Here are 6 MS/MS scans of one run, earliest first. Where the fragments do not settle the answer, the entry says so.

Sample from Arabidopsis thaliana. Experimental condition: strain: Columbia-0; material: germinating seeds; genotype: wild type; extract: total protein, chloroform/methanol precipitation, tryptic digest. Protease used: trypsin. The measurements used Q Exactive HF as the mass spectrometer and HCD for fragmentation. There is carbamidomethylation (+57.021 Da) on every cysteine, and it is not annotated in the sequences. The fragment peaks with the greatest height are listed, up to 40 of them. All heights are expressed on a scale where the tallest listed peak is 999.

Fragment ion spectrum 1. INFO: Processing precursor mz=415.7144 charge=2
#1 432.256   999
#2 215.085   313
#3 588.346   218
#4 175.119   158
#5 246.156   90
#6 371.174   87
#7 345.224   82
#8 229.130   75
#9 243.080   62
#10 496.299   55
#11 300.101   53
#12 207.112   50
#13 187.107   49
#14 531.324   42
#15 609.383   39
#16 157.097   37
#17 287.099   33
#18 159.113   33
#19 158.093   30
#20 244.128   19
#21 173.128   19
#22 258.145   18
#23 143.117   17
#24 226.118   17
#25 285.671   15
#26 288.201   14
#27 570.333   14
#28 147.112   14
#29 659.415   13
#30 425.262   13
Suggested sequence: no reliable match

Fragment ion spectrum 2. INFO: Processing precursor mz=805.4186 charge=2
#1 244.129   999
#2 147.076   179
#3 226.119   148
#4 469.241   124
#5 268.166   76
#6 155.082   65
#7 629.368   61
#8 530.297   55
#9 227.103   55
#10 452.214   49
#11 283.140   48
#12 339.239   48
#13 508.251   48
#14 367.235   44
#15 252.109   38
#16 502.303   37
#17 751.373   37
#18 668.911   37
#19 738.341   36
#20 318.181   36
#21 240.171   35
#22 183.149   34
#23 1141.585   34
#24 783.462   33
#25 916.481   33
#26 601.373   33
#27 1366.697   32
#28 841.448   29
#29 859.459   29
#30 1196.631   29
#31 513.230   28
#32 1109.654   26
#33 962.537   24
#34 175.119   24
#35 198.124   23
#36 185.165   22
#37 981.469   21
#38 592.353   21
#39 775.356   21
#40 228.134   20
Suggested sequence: no confident match

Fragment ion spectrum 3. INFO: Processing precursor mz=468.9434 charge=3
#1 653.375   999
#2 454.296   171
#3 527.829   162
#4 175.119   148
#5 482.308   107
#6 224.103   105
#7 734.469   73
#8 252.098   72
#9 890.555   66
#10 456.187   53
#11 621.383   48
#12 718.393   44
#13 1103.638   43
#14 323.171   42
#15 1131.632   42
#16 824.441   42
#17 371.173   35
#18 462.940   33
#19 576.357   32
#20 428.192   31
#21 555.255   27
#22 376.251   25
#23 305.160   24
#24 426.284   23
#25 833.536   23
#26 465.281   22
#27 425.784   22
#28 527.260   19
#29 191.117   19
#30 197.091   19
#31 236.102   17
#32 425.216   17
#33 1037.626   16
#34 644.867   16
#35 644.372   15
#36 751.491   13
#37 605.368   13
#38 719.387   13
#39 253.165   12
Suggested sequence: not identified

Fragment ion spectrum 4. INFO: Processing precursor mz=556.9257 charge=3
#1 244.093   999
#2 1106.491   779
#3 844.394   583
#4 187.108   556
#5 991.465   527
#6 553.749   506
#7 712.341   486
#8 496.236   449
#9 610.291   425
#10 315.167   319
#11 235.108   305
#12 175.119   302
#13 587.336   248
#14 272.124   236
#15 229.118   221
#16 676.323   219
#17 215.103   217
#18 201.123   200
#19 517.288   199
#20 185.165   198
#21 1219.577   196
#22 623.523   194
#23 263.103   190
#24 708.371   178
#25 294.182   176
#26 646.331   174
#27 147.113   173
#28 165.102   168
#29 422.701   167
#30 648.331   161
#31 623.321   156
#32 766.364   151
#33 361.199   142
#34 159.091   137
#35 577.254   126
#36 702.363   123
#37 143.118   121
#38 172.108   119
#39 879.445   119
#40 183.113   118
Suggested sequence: unknown

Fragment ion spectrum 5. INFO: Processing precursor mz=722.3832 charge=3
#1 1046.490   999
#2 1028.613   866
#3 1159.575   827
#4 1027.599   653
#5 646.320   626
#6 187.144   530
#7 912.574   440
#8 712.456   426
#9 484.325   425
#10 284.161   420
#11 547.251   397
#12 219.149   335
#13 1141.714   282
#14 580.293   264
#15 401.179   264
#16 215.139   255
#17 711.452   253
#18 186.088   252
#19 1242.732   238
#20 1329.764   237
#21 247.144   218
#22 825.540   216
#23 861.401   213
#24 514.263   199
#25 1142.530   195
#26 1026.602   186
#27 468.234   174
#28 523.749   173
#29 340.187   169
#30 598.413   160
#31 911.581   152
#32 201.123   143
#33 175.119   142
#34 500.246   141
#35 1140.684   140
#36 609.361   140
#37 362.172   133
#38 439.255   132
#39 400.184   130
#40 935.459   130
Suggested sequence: no confident match

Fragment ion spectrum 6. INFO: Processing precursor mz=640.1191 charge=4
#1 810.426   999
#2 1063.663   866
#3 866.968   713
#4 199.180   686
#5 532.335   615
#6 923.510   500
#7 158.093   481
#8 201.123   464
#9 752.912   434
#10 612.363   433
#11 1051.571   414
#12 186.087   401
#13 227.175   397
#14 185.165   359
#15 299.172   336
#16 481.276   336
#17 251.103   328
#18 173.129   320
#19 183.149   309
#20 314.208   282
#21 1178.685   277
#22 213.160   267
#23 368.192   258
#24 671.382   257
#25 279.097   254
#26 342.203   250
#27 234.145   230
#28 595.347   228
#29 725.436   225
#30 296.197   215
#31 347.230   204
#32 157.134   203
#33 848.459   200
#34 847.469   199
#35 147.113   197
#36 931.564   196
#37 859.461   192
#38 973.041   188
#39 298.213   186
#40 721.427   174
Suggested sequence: unknown